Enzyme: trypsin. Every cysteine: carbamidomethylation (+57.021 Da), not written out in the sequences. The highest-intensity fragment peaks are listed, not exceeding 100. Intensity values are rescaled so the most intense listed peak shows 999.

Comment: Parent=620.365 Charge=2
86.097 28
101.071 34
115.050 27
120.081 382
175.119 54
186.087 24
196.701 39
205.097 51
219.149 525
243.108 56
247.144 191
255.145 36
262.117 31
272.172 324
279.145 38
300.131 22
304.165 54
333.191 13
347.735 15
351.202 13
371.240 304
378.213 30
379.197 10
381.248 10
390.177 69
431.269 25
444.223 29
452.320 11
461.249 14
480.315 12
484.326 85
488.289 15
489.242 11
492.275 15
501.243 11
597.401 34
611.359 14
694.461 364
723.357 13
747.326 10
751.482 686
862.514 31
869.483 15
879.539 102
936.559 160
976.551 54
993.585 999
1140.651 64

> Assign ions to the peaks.
* 175.119 = y1
* 272.172 = y2
* 371.240 = y3
* 484.326 = y4
* 597.401 = y5
* 694.461 = y6
* 347.735 = y6++
* 751.482 = y7
* 879.539 = y8
* 936.559 = y9
* 993.585 = y10
* 1140.651 = y11
* 247.144 = b2
* 304.165 = b3
* 489.242 = b5
* 869.483 = b9
* 255.145 = y2-NH3
* 862.514 = y8-NH3
* 976.551 = y10-NH3
* 219.149 = a2
* 461.249 = a5
* 611.359 = p-H2O++
* 115.050 = int GG
* 186.087 = int GQ
* 205.097 = int FG
* 243.108 = int GGQ
* 262.117 = int FGG
* 300.131 = int GGQG
* 381.248 = int GPLI
* 390.177 = int FGGQ
* 86.097 = imm L/I
* 101.071 = imm Q
* 120.081 = imm F

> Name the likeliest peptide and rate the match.
#1 VFGGQGPLIVPR (prob. 0.99)